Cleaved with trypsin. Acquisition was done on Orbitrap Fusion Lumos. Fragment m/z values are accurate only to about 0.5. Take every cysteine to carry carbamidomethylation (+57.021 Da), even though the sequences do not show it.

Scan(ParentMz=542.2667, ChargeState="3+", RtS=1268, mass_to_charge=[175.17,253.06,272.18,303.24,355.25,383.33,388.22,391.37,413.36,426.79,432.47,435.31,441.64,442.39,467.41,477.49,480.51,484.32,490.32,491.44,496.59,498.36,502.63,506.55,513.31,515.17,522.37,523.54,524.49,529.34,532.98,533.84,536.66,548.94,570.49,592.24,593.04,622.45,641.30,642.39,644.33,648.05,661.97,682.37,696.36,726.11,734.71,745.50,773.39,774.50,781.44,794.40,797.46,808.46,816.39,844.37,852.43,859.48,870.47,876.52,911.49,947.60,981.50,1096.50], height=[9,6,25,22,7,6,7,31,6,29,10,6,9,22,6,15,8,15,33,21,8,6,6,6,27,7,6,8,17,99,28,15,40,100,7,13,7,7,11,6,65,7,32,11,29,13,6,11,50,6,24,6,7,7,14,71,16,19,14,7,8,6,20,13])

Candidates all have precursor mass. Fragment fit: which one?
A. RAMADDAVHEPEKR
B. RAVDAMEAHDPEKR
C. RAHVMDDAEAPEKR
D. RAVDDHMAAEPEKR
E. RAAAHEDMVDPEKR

Choice B, RAVDAMEAHDPEKR. Matched b and y ions by option: 10 for A, 21 for B, 12 for C, 13 for D and 13 for E.

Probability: 99%
Peak assignments: 175.17 y1; 303.24 y2; 529.34 y4; 781.44 y6; 391.37 y6^2+; 852.43 y7; 426.79 y7^2+; 592.24 y10^2+; 490.32 y13^3+; 442.39 b4; 513.31 b5; 773.39 b7; 844.37 b8; 1096.50 b10; 548.94 b10^2+; 661.97 b12^2+; 441.64 b12^3+; 484.32 b13^3+ or y13-H2O^3+; 644.33 y5 or b6; 726.11 b13^2+ or y13-H2O^2+; 981.50 y8 or b9; 536.66 precursor-H2O^3+; 774.50 b7 13C